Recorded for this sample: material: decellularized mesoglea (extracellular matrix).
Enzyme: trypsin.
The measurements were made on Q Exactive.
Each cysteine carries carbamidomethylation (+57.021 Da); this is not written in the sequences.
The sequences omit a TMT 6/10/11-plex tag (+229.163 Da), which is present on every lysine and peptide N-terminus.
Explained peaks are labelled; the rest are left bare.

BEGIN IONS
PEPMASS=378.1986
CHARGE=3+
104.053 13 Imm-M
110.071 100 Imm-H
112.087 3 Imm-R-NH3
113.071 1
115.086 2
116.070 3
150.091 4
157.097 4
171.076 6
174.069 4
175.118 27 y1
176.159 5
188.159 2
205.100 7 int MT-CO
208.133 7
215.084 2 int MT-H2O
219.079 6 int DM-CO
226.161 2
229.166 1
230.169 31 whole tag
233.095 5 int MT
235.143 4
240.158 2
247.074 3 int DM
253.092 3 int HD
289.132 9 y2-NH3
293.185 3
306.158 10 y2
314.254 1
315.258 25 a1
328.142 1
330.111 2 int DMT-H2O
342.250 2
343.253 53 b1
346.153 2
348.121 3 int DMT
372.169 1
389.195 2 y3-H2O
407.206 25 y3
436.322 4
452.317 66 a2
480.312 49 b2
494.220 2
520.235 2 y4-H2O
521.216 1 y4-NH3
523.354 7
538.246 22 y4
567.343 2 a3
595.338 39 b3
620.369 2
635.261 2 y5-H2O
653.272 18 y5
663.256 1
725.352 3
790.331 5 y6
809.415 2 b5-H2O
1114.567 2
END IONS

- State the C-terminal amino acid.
  Arginine, symbol R.

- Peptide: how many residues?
  Length: 7 residues.

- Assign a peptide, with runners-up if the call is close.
  IHDMTMR (0.99)

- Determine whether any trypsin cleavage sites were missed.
  None present.

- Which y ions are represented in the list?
  y1, y2, y3, y4, y5 and y6.

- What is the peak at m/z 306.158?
  Ion: y2. m/z: 306.158. Corresponds to the last 2 residues (MR), charge 1+.

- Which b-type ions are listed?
  b1, b2 and b3.